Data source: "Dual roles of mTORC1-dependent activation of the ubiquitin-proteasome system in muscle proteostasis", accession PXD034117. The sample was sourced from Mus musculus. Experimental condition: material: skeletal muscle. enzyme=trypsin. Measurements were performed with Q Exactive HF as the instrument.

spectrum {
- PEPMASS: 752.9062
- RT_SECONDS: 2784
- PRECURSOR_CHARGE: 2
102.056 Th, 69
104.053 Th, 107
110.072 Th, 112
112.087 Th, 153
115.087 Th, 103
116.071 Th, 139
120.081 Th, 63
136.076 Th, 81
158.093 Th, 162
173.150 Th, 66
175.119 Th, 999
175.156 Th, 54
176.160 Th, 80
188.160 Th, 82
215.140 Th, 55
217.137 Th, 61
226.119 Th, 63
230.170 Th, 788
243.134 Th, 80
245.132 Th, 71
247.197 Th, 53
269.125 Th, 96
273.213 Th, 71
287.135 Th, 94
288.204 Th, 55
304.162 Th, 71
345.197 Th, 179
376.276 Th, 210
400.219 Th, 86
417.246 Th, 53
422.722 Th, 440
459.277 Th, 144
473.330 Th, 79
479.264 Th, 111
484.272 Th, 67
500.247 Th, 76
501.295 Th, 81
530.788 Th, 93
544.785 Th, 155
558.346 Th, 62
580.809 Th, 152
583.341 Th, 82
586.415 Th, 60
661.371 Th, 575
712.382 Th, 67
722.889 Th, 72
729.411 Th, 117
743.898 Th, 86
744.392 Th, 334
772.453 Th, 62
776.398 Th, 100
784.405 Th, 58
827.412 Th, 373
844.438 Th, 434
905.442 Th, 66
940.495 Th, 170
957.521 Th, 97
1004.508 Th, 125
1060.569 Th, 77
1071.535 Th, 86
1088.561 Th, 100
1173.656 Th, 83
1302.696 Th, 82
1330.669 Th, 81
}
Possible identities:
  (tmt)-DRVEDLMLER 99%
Modified residues: a TMT 6/10/11-plex tag on the N-terminus | Formula: C60[13C]4H110N17[15N]O21S | Calculated monoisotopic mass: 1503.7918 Da | Precursor error: +4.0 ppm | Organism: Mus musculus | Neutral mass: 1503.798 Da | Residues the ladder does not order: none
Annotated peaks: 175.12: y1 | 304.16: y2 | 417.25: y3 | 661.37: y5 | 776.40: y6 | 905.44: y7 | 1004.51: y8 | 580.81: y9^2 | 345.20: b1 | 501.30: b2 | 729.41: b4 | 844.44: b5 | 422.72: b5^2 | 957.52: b6 | 479.26: b6^2 | 1088.56: b7 | 544.79: b7^2 | 158.09: y1-NH3 | 287.14: y2-NH3 | 400.22: y3-NH3 | 484.27: b2-NH3 | 583.34: b3-NH3 | 712.38: b4-NH3 | 827.41: b5-NH3 | 940.50: b6-NH3 | 1071.54: b7-NH3 | 1060.57: a7 | 743.90: prec-H2O^2 | 744.39: prec-NH3^2 | 215.14: LE-CO internal | 217.14: LM-CO internal | 243.13: LE internal | 245.13: LM internal | 500.25: RVED internal | 102.06: imm E | 104.05: imm M | 112.09: imm R-NH3 | 230.17: cleaved tag